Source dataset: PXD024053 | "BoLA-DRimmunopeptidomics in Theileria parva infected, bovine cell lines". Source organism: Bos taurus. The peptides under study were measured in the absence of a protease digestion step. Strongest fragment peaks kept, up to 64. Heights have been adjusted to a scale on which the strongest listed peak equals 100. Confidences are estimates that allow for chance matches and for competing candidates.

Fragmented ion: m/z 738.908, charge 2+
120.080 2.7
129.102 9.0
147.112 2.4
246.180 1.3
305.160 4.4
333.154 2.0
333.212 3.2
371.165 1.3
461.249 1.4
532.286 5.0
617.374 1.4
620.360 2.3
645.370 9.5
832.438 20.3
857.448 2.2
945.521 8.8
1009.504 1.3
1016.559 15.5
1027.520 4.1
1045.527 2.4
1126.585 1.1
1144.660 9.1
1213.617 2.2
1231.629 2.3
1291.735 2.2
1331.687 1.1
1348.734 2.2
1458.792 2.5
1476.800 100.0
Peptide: GAGFKALPDSTVSVK
ID confidence: 99%
Mods: none | Theoretical neutral mass: 1475.7984 Da | Explained intensity: 96% | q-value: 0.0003 | Protein match: Next to BRCA1 gene 1 protein (NBR1, A6QQS9) | Location: 612-626 | Observed mass: 1475.801 Da | Order not shown by the fragments: G1-A2, G3-F4, P8-D9, S10-T11
What each peak is: y1 +K = 147.11; y2 +V = 246.18; y3 +S = 333.21; y6 +STV = 620.36; y8 +PD = 832.44; y9 +L = 945.52; y10 +A = 1016.56; y11 +K = 1144.66; y13 +GF = 1348.73; b4 = 333.15; b5 +K = 461.25; b6 +A = 532.29; b7 +L = 645.37; b9 +PD = 857.45; b11 +ST = 1045.53; b13 +VS = 1231.63; y1-18 = 129.10; b11-18 = 1027.52; b12-18 = 1126.59; b13-18 = 1213.62; a4 = 305.16; a7 = 617.37; p = 1476.80; F immonium = 120.08